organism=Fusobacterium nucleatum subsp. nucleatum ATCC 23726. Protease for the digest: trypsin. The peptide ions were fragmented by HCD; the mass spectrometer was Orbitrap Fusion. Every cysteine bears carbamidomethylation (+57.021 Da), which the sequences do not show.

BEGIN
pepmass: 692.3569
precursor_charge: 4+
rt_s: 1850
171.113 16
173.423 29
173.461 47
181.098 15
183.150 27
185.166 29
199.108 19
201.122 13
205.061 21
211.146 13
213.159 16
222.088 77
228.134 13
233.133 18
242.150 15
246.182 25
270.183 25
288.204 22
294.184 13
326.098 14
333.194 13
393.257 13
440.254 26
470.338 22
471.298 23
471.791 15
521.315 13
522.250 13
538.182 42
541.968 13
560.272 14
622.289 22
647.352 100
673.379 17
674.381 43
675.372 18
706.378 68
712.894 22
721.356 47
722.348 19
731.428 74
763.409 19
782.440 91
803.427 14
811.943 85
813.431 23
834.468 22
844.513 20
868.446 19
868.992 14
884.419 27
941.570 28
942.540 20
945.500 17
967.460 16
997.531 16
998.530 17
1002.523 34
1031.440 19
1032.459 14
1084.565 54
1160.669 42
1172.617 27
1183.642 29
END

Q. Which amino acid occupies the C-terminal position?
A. Lysine (K)

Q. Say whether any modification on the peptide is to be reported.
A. Yes. To report: oxidation on M8.

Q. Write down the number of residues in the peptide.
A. A total of 23 residues.

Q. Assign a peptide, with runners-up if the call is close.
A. SNKYEVYM(+15.99)LPTLQVSYKPTDFVK, 99%

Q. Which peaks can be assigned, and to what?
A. 246.18: y2, 393.26: y3, 440.25: int. PTLQ, 560.27: int. PTDFV, 622.29: b5, 647.35: y11-H2O^2, 706.38: y6, 712.89: y12^2, 721.36: b6, 763.41: y13^2, 803.43: y14-NH3^2, 811.94: y14^2, 834.47: y7, 884.42: b7, 967.46: b8-CH4SO, 997.53: y8, 998.53: y8 M+1, 1031.44: b8, 1084.57: y9, 1183.64: y10

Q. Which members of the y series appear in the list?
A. y2, y3, y6, y7, y8, y9, y10, y12, y13 and y14.

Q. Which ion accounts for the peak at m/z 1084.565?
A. The peak at m/z 1084.565 belongs to y9, i.e. the last 9 residues (SYKPTDFVK), charge 1+.

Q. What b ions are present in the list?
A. b5, b6, b7 and b8.